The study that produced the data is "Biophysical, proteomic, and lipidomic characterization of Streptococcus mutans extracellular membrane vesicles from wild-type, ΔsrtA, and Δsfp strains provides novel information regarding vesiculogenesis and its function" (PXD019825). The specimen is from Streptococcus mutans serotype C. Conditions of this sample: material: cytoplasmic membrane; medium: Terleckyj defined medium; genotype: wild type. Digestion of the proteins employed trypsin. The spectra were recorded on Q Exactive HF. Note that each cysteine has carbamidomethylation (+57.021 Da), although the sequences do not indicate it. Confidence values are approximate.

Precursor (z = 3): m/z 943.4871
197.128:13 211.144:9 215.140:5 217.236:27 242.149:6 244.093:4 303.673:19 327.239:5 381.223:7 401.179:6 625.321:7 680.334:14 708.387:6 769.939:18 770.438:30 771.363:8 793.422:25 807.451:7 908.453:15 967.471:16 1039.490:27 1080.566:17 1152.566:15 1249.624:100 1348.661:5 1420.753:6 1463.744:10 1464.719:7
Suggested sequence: YKAGTSYPVIWVDVPLMDISSSMIR
Chance of being right: 90%
Mods: none; Molecular formula: C129H202N30O37S2; Precursor error: +3.7 ppm; Explained intensity: 65%; Backbone bonds with an ion: 10 of 24; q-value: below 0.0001; Organism: Streptococcus mutans; Observed mass: 2827.439 Da; Residues the ladder does not order: Y1-Y7, P8-V9, W11-V12, D13-V14, S20-R25
Matched peaks:
197.128 13 internal-PV
211.144 9 internal-PL
215.140 5 ?
217.236 27 ?
242.149 6 ?
244.093 4 ?
303.673 19 ?
327.239 5 ?
381.223 7 ?
401.179 6 internal-WVD
625.321 7 y11^2+
680.334 14 y6
708.387 6 ?
769.939 18 ?
770.438 30 ?
771.363 8 b7
793.422 25 y7
807.451 7 ?
908.453 15 y8
967.471 16 b9
1039.490 27 y9
1080.566 17 b10
1152.566 15 y10
1249.624 100 y11
1348.661 5 ?
1420.753 6 ?
1463.744 10 y13
1464.719 7 ?